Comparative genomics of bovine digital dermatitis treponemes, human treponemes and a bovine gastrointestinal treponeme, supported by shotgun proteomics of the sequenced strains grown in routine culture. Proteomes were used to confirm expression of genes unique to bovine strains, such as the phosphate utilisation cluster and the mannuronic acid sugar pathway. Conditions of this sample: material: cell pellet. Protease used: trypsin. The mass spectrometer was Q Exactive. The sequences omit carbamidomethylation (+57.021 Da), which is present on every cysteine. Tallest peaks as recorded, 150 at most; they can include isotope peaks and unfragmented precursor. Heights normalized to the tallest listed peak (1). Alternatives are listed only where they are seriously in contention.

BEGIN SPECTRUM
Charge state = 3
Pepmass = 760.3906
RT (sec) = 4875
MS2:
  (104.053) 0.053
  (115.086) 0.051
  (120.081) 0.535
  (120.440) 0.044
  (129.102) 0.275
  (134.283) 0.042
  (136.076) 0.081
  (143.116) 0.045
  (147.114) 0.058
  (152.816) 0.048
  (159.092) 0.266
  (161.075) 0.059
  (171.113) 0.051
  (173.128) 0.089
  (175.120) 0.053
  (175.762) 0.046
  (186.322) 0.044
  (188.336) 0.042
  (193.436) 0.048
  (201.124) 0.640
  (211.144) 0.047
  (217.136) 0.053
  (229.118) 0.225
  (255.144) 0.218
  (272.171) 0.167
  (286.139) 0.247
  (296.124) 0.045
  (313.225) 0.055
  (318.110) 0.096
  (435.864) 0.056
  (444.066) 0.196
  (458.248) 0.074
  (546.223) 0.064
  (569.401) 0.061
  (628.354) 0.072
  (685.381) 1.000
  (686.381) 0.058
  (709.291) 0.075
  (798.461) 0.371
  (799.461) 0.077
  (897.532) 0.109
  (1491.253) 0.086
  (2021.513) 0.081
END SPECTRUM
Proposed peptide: DLGMEFKPDTFTVLGGLWPR
P(correct): 0.99
Alternatives: none
Modifications: none | Chemical formula: C106H159N25O29S | Theoretical neutral mass: 2278.1456 Da | Matched intensity: 72% | Bonds covered: 10 of 19 | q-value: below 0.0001 | Protein match: Urocanate reductase (FUT82_04145, A0A0B7GRK1) | Measured neutral mass: 2278.150 Da | Stretches of unproven order: D1-L2, M4-E5, F6-T12, G16-L17
Labelled peaks: 175.120 is y1; 272.171 is y2; 458.248 is y3; 628.354 is y5; 685.381 is y6; 798.461 is y7; 897.532 is y8; 229.118 is b2; 286.139 is b3; 546.223 is b5; 255.144 is y2-17; 201.124 is a2; 143.116 is int. LG-28; 171.113 is int. LG; 318.110 is int. GME; 104.053 is imm M; 120.081 is imm F; 159.092 is imm W; 686.381 is y6 isotope; 799.461 is y7 isotope